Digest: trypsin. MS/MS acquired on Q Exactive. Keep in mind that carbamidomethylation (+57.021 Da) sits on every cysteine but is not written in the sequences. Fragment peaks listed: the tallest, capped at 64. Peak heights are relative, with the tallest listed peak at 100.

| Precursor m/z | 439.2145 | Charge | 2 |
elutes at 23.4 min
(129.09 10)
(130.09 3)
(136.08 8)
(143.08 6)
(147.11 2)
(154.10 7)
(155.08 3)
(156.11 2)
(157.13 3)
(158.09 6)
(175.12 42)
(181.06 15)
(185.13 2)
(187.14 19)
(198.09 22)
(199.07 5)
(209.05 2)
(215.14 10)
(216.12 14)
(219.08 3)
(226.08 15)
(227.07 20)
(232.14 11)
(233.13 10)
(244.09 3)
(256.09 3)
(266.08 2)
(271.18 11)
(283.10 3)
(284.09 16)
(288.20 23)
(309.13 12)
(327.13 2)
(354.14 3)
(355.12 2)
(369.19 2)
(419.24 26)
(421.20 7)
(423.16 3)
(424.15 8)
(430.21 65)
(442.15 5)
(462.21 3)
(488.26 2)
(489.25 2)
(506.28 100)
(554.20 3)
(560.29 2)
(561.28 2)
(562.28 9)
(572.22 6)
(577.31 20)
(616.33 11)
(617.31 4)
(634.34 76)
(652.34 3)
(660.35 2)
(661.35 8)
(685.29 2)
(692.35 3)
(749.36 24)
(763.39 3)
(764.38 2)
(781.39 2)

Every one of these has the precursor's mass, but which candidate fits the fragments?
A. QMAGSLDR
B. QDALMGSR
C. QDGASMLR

Best fit: C
Match counts for b and y ions: 2 for A, 4 for B and 8 for C.

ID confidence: 0.99
Fragment annotation: 175.12 is y1 +R; 288.20 is y2 +L; 419.24 is y3 +M; 506.28 is y4 +S; 577.31 is y5 +A; 634.34 is y6 +G; 749.36 is y7 +D; 244.09 is b2 +QD; 158.09 is y1-NH3; 271.18 is y2-NH3; 488.26 is y4-H2O; 560.29 is y5-NH3; 616.33 is y6-H2O; 617.31 is y6-NH3; 226.08 is b2-H2O; 227.07 is b2-NH3; 283.10 is b3-H2O; 284.09 is b3-NH3; 354.14 is b4-H2O; 355.12 is b4-NH3; 442.15 is b5-NH3; 572.22 is b6-H2O; 685.29 is b7-H2O; 430.21 is p-H2O 2+; 219.08 is SM internal